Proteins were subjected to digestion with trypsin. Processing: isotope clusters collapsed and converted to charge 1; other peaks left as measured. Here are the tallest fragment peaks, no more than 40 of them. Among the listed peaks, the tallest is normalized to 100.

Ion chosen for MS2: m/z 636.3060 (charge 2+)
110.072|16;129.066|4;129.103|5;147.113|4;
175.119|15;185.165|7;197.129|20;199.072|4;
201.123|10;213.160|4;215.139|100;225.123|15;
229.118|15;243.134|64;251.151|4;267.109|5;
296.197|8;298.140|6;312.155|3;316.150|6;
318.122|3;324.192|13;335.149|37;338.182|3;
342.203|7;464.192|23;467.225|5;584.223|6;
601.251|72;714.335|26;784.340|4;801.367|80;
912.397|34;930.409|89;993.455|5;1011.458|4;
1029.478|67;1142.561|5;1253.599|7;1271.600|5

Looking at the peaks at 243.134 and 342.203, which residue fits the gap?
The gap amounts to 99.069; the matching residue is valine (V) at residue mass 99.068.

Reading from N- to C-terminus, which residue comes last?
Arginine (R).

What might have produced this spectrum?
ELVESLHEC[Carbamidomethyl]R
How sure: 99%

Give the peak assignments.
immonium H 110.072
y1 175.119
LV-CO internal 185.165
SL internal 201.123
LV internal 213.160
a2 215.139
b2-H2O 225.123
VE internal 229.118
b2 243.134
LH internal 251.151
HE internal 267.109
VES-H2O internal 298.140
VES internal 316.150
y2-NH3 318.122
b3-H2O 324.192
y2 335.149
SLH internal 338.182
b3 342.203
y3 464.192
ESLH internal 467.225
y4-NH3 584.223
y4 601.251
y5 714.335
y6-NH3 784.340
y6 801.367
y7-H2O 912.397
y7 930.409
y8 1029.478
y9 1142.561
precursor 1271.600